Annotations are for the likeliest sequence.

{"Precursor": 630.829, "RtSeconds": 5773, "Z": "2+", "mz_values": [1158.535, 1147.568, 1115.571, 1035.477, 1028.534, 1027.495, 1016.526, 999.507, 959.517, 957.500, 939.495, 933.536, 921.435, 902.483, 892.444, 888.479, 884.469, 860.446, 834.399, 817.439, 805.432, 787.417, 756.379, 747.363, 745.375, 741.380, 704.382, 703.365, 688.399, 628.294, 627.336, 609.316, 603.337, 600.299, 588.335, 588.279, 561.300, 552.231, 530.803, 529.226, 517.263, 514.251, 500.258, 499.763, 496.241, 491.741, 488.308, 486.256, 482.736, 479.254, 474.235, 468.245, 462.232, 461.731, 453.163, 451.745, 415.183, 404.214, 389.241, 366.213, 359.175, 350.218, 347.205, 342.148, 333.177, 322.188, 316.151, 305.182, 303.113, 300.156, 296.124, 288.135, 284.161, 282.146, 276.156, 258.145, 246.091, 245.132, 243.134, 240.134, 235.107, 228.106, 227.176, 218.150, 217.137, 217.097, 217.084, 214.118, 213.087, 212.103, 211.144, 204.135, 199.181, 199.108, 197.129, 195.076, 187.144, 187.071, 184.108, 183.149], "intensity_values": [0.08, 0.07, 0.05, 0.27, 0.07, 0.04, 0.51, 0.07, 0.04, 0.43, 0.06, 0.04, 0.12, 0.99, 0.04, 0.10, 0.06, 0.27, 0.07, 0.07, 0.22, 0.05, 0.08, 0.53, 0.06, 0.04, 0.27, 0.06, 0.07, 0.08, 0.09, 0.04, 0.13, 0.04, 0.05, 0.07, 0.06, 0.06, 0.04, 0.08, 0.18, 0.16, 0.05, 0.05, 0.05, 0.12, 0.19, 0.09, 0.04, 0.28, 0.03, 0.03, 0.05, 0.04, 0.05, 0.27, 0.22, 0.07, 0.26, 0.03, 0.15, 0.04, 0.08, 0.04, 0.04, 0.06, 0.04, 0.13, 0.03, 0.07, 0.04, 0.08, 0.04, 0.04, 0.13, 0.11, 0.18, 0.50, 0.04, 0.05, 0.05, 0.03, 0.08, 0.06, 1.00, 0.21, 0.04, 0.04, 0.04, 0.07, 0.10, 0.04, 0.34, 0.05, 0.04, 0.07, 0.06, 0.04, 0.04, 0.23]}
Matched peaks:
- y2, 276.16
- y3, 389.24
- y4, 488.31
- y5, 603.34
- y6, 704.38
- y7, 805.43
- y8, 902.48
- y8 2+, 451.75
- y9, 1016.53
- y10, 1147.57
- b2, 245.13
- b3, 359.18
- y2-H2O, 258.15
- y7-H2O, 787.42
- y8-H2O, 884.47
- y9-NH3, 999.51
- y9-H2O 2+, 499.76
- y9-NH3 2+, 500.26
- b3-NH3, 342.15
- a2, 217.14
- internal NP-CO, 184.11
- internal PT, 199.11
- internal NP, 212.10
- internal TD, 217.08
- internal LE, 243.13
- internal MN, 246.09
- internal PTT-H2O, 282.15
- internal PTT, 300.16
- internal TDV, 316.15
- internal PTTD, 415.18
- internal PTTDV, 514.25
- internal PTTDVL, 627.34
First choice: LMNPTTDVLEK (99%)
Mods: none
Chemical formula: C54H93N13O19S
Bond coverage: 9 of 10
Protein match: O-acetylhomoserine (Thiol)-lyase (cysD, Q8KES8)
Species: Chlorobaculum tepidum
Precursor neutral mass: 1259.643 Da
Stretches of unproven order: E10-K11
Probable second peptide in the scan: FSAPLGEVDATR/2 at m/z 631.82, with b2 235.11, y3 347.21, y4 462.23, y5 561.30, y7 747.36, y8 860.45, y9 957.50, y10 1028.53, y11 1115.57

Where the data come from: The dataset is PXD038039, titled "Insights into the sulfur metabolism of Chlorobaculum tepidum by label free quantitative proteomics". Organism(s): Chlorobaculum tepidum TLS. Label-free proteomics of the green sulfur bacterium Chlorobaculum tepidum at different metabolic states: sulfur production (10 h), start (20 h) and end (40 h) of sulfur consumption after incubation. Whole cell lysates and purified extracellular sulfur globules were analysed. The sample: material: whole cell lysate; time: 40 hours post incubation. The protease used was trypsin. Ion dissociation was performed by HCD.